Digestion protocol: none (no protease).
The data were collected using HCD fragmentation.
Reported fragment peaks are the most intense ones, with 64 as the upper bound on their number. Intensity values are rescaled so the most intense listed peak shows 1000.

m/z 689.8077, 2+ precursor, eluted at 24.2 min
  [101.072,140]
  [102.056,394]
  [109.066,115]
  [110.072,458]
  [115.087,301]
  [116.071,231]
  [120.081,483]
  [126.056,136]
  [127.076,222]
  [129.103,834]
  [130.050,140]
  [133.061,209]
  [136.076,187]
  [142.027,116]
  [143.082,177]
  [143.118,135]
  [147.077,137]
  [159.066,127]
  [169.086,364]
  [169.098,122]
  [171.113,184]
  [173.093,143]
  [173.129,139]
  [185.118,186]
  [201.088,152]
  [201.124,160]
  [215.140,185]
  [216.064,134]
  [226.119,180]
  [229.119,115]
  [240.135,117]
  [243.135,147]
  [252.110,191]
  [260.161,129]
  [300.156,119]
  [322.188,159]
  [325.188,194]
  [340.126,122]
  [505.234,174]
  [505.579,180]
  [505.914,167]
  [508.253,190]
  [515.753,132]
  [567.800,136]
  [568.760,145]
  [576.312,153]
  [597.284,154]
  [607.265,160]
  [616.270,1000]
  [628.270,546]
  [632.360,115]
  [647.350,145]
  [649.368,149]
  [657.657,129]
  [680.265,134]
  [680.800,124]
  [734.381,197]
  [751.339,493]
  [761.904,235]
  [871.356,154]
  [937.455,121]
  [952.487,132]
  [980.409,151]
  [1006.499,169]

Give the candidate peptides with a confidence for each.
#1 (+42.01)-AERGGDGGEGERF	99%

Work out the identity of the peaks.
628.270 is b6, 751.339 is y7, 120.081 is imm. F, 102.056 is imm. E, 508.253 is y4, 607.265 is b12 2+, 322.188 is y2, 871.356 is b9, 980.409 is y10, 568.760 is y11 2+, 680.800 is prec-H2O 2+

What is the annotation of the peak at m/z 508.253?
m/z 508.253 = y4; the last 4 residues (GERF), charge 1+.

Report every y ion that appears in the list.
y2, y4, y7, y10 and y11.

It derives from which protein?
Transcription elongation regulator 1 (Tcerg1, Q8CGF7), residues 2 to 14.